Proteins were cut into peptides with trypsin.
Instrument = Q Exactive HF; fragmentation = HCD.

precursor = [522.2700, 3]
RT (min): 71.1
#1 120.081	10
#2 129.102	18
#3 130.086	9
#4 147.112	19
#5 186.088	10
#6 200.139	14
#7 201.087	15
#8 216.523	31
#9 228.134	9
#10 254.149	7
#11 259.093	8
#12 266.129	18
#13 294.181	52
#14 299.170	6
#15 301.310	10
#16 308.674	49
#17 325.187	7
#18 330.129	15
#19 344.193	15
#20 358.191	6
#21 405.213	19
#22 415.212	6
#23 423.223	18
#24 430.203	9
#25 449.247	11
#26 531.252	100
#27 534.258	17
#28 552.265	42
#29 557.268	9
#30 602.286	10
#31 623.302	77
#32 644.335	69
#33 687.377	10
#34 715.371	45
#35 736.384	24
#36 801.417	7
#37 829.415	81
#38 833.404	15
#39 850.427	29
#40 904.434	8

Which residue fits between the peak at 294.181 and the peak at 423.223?
The separation is 129.042, consistent with glutamate (E) at residue mass 129.043.

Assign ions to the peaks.
b5 531.252, b8 829.415, y5 623.302, b6 644.335, y2 294.181, b7 715.371, y4 552.265, y7 850.427, y6 736.384, y1 147.112, y3-H2O 405.213, y1-H2O 129.102, b5++ 266.129, y3 423.223, y4-H2O 534.258, internal AEE 330.129, internal AE 201.087, y7-NH3 833.404, internal NL-CO 200.139, internal AN 186.088, a7 687.377, imm. F 120.081, y1-NH3 130.086, internal NL 228.134, internal GRTD 430.203, internal EE 259.093, y8-NH3 904.434, a8 801.417, internal IAN 299.170, b7++ 358.191, b8++ 415.212

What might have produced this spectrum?
TGRTDIANLAEEFK (confident, 99%)

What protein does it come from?
Aconitate hydratase, mitochondrial (Aco2, Q99KI0), residues 310 to 323.

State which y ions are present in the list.
y1, y2, y3, y4, y5, y6 and y7.

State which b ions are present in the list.
b5, b6, b7 and b8.

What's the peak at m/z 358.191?
At m/z 358.191: b7++, corresponding to the first 7 residues (TGRTDIA), charge 2+.